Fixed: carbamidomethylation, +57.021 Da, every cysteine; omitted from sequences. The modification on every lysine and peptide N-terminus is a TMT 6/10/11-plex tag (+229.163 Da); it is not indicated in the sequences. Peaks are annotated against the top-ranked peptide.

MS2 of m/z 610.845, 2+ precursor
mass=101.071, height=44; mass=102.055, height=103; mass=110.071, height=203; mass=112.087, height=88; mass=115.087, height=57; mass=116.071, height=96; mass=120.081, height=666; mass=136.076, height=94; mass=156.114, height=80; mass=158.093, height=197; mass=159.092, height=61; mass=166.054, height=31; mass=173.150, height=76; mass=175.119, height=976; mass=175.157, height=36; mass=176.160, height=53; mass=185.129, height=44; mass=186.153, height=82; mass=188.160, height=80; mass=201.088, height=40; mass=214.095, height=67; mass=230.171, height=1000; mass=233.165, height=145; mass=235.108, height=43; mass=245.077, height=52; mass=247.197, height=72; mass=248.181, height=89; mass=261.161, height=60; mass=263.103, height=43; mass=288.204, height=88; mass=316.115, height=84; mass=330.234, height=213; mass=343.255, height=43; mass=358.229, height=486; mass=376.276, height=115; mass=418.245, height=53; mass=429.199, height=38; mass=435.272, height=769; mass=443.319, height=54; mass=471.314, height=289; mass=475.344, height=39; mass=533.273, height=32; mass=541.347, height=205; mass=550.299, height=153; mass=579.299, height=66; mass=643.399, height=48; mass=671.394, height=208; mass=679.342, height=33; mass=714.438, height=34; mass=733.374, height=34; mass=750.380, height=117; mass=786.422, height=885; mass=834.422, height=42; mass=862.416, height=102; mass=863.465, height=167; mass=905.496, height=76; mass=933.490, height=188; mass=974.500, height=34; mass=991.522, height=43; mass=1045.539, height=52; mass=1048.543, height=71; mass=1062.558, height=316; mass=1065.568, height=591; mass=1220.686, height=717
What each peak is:
y1+ +R	175.119
y2+ +L	288.204
y3+ +F	435.272
y4+ +D	550.299
y5+ +E	679.342
y6+ +A	750.380
y7+ +L	863.465
b1+ +Q	358.229
b2+ +L	471.314
b4+ +AE	671.394
b5+ +D	786.422
b6+ +F	933.490
y1-NH3+	158.093
y3-NH3+	418.245
y4-NH3+	533.273
a1+	330.234
a2+	443.319
a4+	643.399
a6+	905.496
prec+	1220.686
internal LA	185.129
internal AE	201.088
internal FL-CO	233.165
internal DF-CO	235.108
internal ED	245.077
internal FL	261.161
internal DF	263.103
internal AED	316.115
internal LAED	429.199
immonium Q	101.071
immonium E	102.055
immonium R-NH3	112.087
immonium F	120.081
cleaved tag	230.171
Plausible peptides:
- QLAEDFLR (very strong)
Modified residues: only the fixed ones
Formula: C52[13C]4H90N13[15N]O16
Monoisotopic mass: 1219.6764 Da
Explained intensity: 73%
Backbone bonds with an ion: 7 of 7
Organism: Homo sapiens
Order not shown by the fragments: none

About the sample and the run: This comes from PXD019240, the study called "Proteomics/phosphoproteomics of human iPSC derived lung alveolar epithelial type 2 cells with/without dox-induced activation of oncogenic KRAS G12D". The sample was obtained from Homo sapiens. The sample: strain: iPSC line with NKX2-1 GFP and SFTPC tdTomato reporters; material: iPSC-derived alveolar epithelial type 2 cells; genotype: doxycycline-inducible KRAS G12D in AAVS1; extract: whole proteome; tmt mix: doxycycline vs vehicle. enzyme=trypsin. The spectra were recorded on Q Exactive HF-X. The peak lists were processed by MaxQuant, which moves fragments of known charge to their 1+ m/z.